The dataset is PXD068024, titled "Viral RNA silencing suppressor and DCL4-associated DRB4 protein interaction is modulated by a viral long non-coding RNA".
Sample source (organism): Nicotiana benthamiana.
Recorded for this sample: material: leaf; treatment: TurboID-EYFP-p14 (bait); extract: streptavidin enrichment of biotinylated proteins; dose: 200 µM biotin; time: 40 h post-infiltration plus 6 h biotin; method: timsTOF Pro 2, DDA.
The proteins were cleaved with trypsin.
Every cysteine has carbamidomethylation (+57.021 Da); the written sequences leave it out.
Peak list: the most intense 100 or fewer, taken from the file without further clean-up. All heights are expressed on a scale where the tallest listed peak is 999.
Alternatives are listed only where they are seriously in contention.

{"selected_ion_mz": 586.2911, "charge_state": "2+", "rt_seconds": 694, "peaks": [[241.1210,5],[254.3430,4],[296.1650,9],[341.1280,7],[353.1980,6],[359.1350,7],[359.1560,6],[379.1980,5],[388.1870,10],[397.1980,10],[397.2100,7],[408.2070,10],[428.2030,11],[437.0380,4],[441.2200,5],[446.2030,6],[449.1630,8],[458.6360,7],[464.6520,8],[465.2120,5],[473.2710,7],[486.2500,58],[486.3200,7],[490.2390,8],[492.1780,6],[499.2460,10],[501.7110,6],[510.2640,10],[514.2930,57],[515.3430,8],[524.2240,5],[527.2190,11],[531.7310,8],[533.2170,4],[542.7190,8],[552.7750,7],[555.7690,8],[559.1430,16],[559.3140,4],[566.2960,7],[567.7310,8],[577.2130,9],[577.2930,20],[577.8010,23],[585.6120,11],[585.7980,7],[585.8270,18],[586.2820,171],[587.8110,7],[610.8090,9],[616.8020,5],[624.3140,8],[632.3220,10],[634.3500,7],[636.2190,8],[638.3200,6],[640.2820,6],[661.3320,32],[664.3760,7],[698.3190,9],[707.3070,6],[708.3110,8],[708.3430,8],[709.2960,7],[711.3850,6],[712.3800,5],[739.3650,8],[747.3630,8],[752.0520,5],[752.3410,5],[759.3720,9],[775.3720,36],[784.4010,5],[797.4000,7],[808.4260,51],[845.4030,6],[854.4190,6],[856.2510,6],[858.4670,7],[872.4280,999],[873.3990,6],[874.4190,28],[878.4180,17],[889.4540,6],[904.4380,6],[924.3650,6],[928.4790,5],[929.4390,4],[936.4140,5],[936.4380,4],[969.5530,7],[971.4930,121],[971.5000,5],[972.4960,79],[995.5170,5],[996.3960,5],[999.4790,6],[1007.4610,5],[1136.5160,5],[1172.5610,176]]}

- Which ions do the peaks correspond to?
    359.1350 int. PNM[Oxidation]
  379.1980 b4-H2O
  388.1870 y6^2
  397.2100 b4
  428.2030 y7-NH3^2
  486.2500 y8^2
  514.2930 y4
  577.2930 precursor-H2O^2
  640.2820 b6-H2O
  661.3320 y5
  698.3190 int. PNM[Oxidation]PLE
  775.3720 y6
  808.4260 y7-CH4SO
  854.4190 y7-H2O
  872.4280 y7
  971.4930 y8
  972.4960 y8 iso1

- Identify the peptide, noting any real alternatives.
  EAVPNM[Oxidation]PLER (0.99)

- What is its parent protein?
  Large ribosomal subunit protein uL14c (rpl14, Q3C1L9, Nicotiana sylvestris), residues 45 to 54.